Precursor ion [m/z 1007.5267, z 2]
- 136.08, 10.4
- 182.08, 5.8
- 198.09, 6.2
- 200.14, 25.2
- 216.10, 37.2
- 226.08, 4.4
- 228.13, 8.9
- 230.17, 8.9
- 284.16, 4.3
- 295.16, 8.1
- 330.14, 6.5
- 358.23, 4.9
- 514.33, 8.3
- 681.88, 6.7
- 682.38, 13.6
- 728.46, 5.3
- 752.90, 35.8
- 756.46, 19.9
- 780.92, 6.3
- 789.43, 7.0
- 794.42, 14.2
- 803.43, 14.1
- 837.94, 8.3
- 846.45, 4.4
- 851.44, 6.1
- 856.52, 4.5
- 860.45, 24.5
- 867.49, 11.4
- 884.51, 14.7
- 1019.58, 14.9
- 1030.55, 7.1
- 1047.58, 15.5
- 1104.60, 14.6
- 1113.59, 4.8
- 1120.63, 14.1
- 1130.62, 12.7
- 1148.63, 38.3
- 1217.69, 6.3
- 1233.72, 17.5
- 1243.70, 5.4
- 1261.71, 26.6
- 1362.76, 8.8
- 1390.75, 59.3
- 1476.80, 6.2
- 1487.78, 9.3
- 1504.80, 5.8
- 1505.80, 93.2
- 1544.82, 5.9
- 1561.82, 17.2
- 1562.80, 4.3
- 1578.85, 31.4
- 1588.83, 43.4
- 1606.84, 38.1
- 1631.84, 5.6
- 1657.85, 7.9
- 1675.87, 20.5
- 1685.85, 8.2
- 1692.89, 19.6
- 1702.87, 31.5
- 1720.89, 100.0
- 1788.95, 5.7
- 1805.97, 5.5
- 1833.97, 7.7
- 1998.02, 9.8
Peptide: (+229.16)-QRIEQYTLENTNIY
Conf.: secure
Lower-ranked matches: nothing close
Mods: a TMT 6/10/11-plex tag on the N-terminus; Theoretical neutral mass: 2013.0370 Da; Error: +0.9 ppm; Bonds covered: 12 of 13; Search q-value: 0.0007; Residues the ladder does not order: I3-E4
Interpreted peaks:
- 136.08, 10.4 imm(Y)
- 182.08, 5.8 y1
- 198.09, 6.2 internal NT-18
- 200.14, 25.2 internal NI-28
- 216.10, 37.2 internal NT
- 226.08, 4.4 unknown
- 228.13, 8.9 internal NI
- 230.17, 8.9 whole tag
- 284.16, 4.3 unknown
- 295.16, 8.1 y2
- 330.14, 6.5 internal NTN
- 358.23, 4.9 b1
- 514.33, 8.3 b2
- 681.88, 6.7 unknown
- 682.38, 13.6 unknown
- 728.46, 5.3 a4
- 752.90, 35.8 b10^2+
- 756.46, 19.9 b4
- 780.92, 6.3 unknown
- 789.43, 7.0 unknown
- 794.42, 14.2 b11-18^2+
- 803.43, 14.1 b11^2+
- 837.94, 8.3 unknown
- 846.45, 4.4 unknown
- 851.44, 6.1 b12-18^2+
- 856.52, 4.5 a5
- 860.45, 24.5 b12^2+
- 867.49, 11.4 b5-17
- 884.51, 14.7 b5
- 1019.58, 14.9 a6
- 1030.55, 7.1 b6-17
- 1047.58, 15.5 b6
- 1104.60, 14.6 unknown
- 1113.59, 4.8 unknown
- 1120.63, 14.1 a7
- 1130.62, 12.7 b7-18
- 1148.63, 38.3 b7
- 1217.69, 6.3 unknown
- 1233.72, 17.5 a8
- 1243.70, 5.4 b8-18
- 1261.71, 26.6 b8
- 1362.76, 8.8 a9
- 1390.75, 59.3 b9
- 1476.80, 6.2 a10
- 1487.78, 9.3 b10-17
- 1504.80, 5.8 b10
- 1505.80, 93.2 unknown
- 1544.82, 5.9 unknown
- 1561.82, 17.2 unknown
- 1562.80, 4.3 unknown
- 1578.85, 31.4 unknown
- 1588.83, 43.4 unknown
- 1606.84, 38.1 unknown
- 1631.84, 5.6 unknown
- 1657.85, 7.9 unknown
- 1675.87, 20.5 unknown
- 1685.85, 8.2 unknown
- 1692.89, 19.6 unknown
- 1702.87, 31.5 b12-17
- 1720.89, 100.0 unknown
- 1788.95, 5.7 unknown
- 1805.97, 5.5 unknown
- 1833.97, 7.7 unknown
- 1998.02, 9.8 unknown

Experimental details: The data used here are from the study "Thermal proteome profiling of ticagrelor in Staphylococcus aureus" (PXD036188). The sample comes from Staphylococcus aureus. Experimental condition: tmt mix: ticagrelor doses and temperatures (2D thermal proteome profiling). Proteins were digested with trypsin. Instrument: Q Exactive.